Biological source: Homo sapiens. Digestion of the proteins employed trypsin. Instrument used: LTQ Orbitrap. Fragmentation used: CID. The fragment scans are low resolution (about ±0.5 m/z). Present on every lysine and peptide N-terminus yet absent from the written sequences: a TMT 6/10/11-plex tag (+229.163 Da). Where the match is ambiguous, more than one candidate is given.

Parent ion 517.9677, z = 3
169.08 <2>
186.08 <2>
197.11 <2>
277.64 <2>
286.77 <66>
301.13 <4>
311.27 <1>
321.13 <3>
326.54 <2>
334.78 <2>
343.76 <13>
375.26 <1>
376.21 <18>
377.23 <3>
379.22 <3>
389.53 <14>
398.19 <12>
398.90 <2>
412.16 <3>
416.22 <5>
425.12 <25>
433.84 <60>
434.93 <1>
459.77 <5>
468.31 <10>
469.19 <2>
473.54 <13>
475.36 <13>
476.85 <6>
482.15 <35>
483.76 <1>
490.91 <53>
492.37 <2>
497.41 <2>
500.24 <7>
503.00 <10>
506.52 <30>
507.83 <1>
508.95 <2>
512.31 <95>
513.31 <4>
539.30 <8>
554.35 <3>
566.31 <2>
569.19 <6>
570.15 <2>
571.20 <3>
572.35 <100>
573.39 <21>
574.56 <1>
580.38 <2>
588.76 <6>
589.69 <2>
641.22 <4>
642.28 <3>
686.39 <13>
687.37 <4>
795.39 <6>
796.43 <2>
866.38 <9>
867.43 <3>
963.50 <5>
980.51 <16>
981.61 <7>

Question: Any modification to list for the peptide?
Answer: No, nothing to report.

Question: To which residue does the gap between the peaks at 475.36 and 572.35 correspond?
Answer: The separation is 96.99, consistent with proline (P) at residue mass 97.05.

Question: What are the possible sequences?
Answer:
1. APNGPEANPVK: confident

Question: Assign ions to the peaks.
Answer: 572.35 = y(3)+ | 286.77 = y(3)++ | 433.84 = b(7)++ | 490.91 = b(8)++ | 482.15 = b(8)-H2O++ or b(8)-NH3++ | 573.39 = y(3)+ 13C | 376.21 = y(1)+ | 980.51 = b(8)+ | 343.76 = y(4)++ | 475.36 = y(2)+ | 686.39 = y(4)+ | 398.19 = b(2)+ or b(6)++ | 866.38 = b(7)+ | 539.30 = b(9)++ | 981.61 = b(8)+ 13C | 795.39 = b(6)+ | 588.76 = b(10)++ | 569.19 = b(4)+ | 301.13 = b(1)+ | 687.37 = y(4)+ 13C | 867.43 = b(7)+ 13C | 377.23 = y(1)+ 13C | 554.35 = y(3)-H2O+ | 379.22 = y(5)++ | 796.43 = b(6)+ 13C | 570.15 = b(4)+ 13C

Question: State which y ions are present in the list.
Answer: y1, y2, y3, y4 and y5.

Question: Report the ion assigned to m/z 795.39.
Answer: The peak at m/z 795.39 is assigned to b(6)+, which represents the first 6 residues (APNGPE), charge 1+.

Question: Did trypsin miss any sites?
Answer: None.

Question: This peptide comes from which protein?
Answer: Piezo-type mechanosensitive ion channel component 1 (PIEZO1, Q92508), residues 2362 to 2372.